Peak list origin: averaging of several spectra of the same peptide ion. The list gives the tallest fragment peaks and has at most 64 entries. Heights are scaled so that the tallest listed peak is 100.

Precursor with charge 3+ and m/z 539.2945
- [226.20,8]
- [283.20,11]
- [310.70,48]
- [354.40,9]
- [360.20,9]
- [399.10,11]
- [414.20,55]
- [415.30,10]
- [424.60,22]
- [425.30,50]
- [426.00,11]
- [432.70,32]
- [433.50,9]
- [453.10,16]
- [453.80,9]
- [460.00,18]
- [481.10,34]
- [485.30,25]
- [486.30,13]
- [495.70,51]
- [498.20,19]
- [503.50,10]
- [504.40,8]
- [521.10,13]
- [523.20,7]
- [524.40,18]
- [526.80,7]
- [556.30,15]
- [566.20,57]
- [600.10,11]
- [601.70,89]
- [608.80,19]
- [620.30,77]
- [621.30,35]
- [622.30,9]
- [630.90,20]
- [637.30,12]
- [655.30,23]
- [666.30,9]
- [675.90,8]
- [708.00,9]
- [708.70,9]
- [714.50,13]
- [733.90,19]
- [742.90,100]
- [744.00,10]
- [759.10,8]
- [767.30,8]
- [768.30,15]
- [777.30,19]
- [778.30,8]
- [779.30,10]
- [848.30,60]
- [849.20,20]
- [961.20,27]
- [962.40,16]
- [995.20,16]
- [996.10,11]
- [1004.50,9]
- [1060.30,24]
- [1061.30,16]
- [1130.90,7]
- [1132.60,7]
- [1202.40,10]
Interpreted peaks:
414.20 y4
485.30 y5 +A
556.30 y6 +A
655.30 y7 +V
768.30 y8 +L
481.10 b4
777.30 b8
848.30 b9 +A
424.60 b9^2
566.20 b12^2 +LVA
1202.40 b13 +A
601.70 b13^2
742.90 b16^2 +GPK
637.30 y7-H2O
733.90 b16-H2O^2
453.10 a4
415.30 y4 iso1
778.30 b8 iso1
849.20 b9 iso1
Top hit: YTDTPAGAALVAAGPKL
ID confidence: 99%
Modified residues: none | Monoisotopic mass: 1614.8617 Da | Intensity explained: 44% | Species: Escherichia coli | Residues the ladder does not order: Y1-T4, P5-A8, G14-K16

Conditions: The sample was obtained from Escherichia coli. Fragment ions were generated by CID. MS2 resolution: low (0.5 m/z tolerance).